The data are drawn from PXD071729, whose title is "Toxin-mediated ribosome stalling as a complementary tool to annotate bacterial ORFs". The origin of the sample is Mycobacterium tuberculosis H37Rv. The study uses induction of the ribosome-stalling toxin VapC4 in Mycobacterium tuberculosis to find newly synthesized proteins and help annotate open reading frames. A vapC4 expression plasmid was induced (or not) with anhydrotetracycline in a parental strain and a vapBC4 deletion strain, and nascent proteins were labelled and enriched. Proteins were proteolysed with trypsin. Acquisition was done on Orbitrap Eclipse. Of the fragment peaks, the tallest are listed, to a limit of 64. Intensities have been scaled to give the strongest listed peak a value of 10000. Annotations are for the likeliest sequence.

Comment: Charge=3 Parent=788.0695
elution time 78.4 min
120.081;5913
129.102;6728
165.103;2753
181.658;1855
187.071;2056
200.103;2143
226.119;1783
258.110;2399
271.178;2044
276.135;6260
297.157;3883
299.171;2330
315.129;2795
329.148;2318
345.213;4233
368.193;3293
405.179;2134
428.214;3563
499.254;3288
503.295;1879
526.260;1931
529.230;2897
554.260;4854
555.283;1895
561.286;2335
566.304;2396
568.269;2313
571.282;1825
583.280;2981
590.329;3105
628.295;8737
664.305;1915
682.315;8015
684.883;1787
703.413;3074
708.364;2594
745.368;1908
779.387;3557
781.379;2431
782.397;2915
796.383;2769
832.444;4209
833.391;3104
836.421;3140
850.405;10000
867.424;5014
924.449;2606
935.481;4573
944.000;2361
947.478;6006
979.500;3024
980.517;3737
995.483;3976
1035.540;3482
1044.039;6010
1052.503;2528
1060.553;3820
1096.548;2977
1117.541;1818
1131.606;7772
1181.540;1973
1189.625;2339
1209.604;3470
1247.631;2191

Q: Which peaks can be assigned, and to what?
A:
ion	m/z
y4	503.30
y5	590.33
y6	703.41
y7	832.44
y8	947.48
y9	1060.55
y10	1189.63
y16^2+	944.00
y17^2+	979.50
y18^2+	1044.04
b2	276.14
b3	405.18
b12^2+	708.36
y2-NH3	271.18
y16-NH3^2+	935.48
y18-NH3^2+	1035.54
precursor-NH3^3+	782.40
QEA internal	329.15
imm. F	120.08

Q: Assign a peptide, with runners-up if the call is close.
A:
- FQEAANKQKQELDEISTNIR - 99%